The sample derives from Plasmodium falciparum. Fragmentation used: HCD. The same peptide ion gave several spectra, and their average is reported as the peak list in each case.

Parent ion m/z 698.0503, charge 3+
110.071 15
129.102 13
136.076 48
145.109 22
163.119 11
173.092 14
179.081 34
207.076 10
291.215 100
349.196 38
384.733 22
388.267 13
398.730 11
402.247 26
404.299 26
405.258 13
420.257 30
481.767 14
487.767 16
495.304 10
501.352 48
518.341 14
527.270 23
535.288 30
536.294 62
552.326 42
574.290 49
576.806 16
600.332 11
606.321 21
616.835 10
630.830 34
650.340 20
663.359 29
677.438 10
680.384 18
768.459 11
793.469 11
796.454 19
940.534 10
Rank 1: [iTRAQ4plex]-ANRNPVPC[Carbamidomethyl]VFIQGGFK[iTRAQ4plex]
How sure: firm, 99%
Modifications: an iTRAQ 4-plex tag on the N-terminus, carbamidomethylation on C8 and an iTRAQ 4-plex tag on K16; Molecular formula: C89[13C]6H150N26[15N]2O23S; Bond coverage: 11 of 15
Annotation:
110.071 15 = ?
129.102 13 = ?
136.076 48 = ?
145.109 22 = whole tag
163.119 11 = ?
173.092 14 = ?
179.081 34 = ?
207.076 10 = ?
291.215 100 = y1
349.196 38 = b5++
384.733 22 = ?
388.267 13 = ?
398.730 11 = b6++
402.247 26 = ?
404.299 26 = ?
405.258 13 = ?
420.257 30 = ?
481.767 14 = ?
487.767 16 = ?
495.304 10 = y3
501.352 48 = ?
518.341 14 = ?
527.270 23 = b8++
535.288 30 = ?
536.294 62 = y13+++
552.326 42 = y4
574.290 49 = ?
576.806 16 = b9++
600.332 11 = b4
606.321 21 = ?
616.835 10 = ?
630.830 34 = ?
650.340 20 = b10++
663.359 29 = y5-NH3
677.438 10 = ?
680.384 18 = y5
768.459 11 = a6
793.469 11 = y6
796.454 19 = b6
940.534 10 = y7